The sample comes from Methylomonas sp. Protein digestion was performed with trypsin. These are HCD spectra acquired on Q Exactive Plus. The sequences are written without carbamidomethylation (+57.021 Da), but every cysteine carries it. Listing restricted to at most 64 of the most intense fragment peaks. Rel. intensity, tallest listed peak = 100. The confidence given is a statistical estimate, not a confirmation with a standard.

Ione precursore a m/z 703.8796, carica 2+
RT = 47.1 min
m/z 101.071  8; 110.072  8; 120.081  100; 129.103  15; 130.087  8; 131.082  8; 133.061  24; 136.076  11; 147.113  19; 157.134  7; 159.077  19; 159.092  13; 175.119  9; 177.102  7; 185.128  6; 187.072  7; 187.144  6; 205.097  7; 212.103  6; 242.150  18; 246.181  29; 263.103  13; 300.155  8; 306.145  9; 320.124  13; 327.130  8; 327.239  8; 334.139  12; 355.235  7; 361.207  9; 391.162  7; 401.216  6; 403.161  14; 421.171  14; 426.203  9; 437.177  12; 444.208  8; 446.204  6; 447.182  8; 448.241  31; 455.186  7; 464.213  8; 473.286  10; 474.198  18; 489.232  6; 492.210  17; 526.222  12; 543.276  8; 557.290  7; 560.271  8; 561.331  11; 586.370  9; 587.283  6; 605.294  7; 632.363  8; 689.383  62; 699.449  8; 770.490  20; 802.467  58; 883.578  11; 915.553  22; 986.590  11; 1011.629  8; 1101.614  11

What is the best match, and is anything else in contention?
  TGFDAILGAISDVK, 99%

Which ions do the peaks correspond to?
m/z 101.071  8 ?; 110.072  8 ?; 120.081  100 immonium F; 129.103  15 y1-H2O+; 130.087  8 y1-NH3+; 131.082  8 a2+; 133.061  24 ?; 136.076  11 ?; 147.113  19 y1+; 157.134  7 AI-CO internal; 159.077  19 b2+; 159.092  13 ?; 175.119  9 ?; 177.102  7 GF-CO internal; 185.128  6 AI internal; 187.072  7 DA internal; 187.144  6 ?; 205.097  7 GF internal; 212.103  6 ?; 242.150  18 LGA internal; 246.181  29 y2+; 263.103  13 FD internal; 300.155  8 DAI internal; 306.145  9 b3+; 320.124  13 GFD internal; 327.130  8 ?; 327.239  8 ?; 334.139  12 FDA internal; 355.235  7 AILG internal; 361.207  9 y3+; 391.162  7 GFDA internal; 401.216  6 ?; 403.161  14 b4-H2O+; 421.171  14 b4+; 426.203  9 ?; 437.177  12 ?; 444.208  8 ?; 446.204  6 ?; 447.182  8 ?; 448.241  31 y4+; 455.186  7 ?; 464.213  8 a5+; 473.286  10 ?; 474.198  18 b5-H2O+; 489.232  6 ?; 492.210  17 b5+; 526.222  12 ?; 543.276  8 ?; 557.290  7 ?; 560.271  8 ?; 561.331  11 y5+; 586.370  9 ?; 587.283  6 b6-H2O+; 605.294  7 b6+; 632.363  8 y6+; 689.383  62 y7+; 699.449  8 ?; 770.490  20 ?; 802.467  58 y8+; 883.578  11 ?; 915.553  22 y9+; 986.590  11 y10+; 1011.629  8 ?; 1101.614  11 y11+